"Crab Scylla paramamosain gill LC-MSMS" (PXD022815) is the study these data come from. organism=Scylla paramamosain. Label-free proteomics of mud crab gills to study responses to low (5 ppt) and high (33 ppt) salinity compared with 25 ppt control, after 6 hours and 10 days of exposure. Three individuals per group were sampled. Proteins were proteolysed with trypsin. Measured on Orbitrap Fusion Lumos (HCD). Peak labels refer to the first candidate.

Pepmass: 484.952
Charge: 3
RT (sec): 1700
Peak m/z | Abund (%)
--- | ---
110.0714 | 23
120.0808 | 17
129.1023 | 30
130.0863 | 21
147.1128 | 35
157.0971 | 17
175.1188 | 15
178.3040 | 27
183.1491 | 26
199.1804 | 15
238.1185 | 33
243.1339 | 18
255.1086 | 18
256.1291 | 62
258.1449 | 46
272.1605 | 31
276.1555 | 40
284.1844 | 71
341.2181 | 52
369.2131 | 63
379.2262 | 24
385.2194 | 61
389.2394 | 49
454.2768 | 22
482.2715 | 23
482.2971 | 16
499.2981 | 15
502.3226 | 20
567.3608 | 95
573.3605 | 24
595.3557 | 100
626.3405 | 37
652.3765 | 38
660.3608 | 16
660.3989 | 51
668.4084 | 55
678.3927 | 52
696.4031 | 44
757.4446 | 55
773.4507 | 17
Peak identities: 147.1128 y(1) | 276.1555 y(2) | 389.2394 y(3) | 502.3226 y(4) | 573.3605 y(5) | 660.3989 y(6) | 757.4446 y(7) | 379.2262 y(7)(2+) | 385.2194 b(3) | 482.2715 b(4) | 595.3557 b(5) | 696.4031 b(6) | 129.1023 y(1)-18 | 130.0863 y(1)-17 | 258.1449 y(2)-18 | 678.3927 b(6)-18 | 454.2768 a(4) | 567.3608 a(5) | 668.4084 a(6) | 238.1185 int(PSA-18) | 243.1339 int(IE) | 256.1291 int(PSA) | 272.1605 int(SAI) | 369.2131 int(PSAI) | 482.2971 int(PSAII)
Ranking:
1. LDRPLTPSAIIEK	very strong, 99%
Calculated mass: 1451.8348 Da; From protein: Transferrin-like domain-containing protein (O3P69_000894, A0AAW0UVA1); Species: Scylla paramamosain; Order taken from the database: L1-R3